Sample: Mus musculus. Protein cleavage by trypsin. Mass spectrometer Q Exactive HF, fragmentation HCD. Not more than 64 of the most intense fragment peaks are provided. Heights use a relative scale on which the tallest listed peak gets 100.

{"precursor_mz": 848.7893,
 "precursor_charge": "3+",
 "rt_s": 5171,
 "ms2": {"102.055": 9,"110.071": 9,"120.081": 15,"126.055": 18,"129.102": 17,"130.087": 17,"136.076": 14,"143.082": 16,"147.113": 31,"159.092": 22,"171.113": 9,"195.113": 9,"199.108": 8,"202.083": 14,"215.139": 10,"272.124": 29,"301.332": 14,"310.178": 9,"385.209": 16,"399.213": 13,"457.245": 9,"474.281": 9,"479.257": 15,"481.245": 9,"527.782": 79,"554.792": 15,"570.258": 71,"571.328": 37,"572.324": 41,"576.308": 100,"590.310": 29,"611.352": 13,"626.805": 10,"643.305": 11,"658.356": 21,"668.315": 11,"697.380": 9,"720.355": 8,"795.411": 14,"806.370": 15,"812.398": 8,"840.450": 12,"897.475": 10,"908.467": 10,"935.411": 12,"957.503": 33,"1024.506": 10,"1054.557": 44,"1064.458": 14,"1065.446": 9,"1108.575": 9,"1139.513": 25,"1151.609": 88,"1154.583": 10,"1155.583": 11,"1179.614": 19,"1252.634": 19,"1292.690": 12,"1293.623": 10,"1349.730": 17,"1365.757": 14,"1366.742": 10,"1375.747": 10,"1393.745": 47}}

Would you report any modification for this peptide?
No, there is none to report.

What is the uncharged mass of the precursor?
It is 2543.346 Da, since (m/z − 1.00728) × 3 gives that value.

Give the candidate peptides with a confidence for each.
AAEILARDGPNALTPPPTTPEWVK 99%

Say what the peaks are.
102.055 = imm E | 129.102 = y1-H2O+ | 130.087 = y1-NH3+ | 143.082 = b2+ | 147.113 = y1+ | 159.092 = imm W | 171.113 = TP-CO internal | 195.113 = PP internal | 199.108 = TP internal | 215.139 = LT internal | 272.124 = b3+ | 385.209 = b4+ | 479.257 = y8++ | 527.782 = y9++ | 554.792 = b11++ | 576.308 = y10++ | 590.310 = b12++ | 658.356 = y5+ | 697.380 = b14++ | 840.450 = b8+ | 897.475 = b9+ | 957.503 = y8+ | 1054.557 = y9+ | 1108.575 = b11+ | 1151.609 = y10+ | 1179.614 = b12+ | 1292.690 = b13+ | 1365.757 = a14+ | 1393.745 = b14+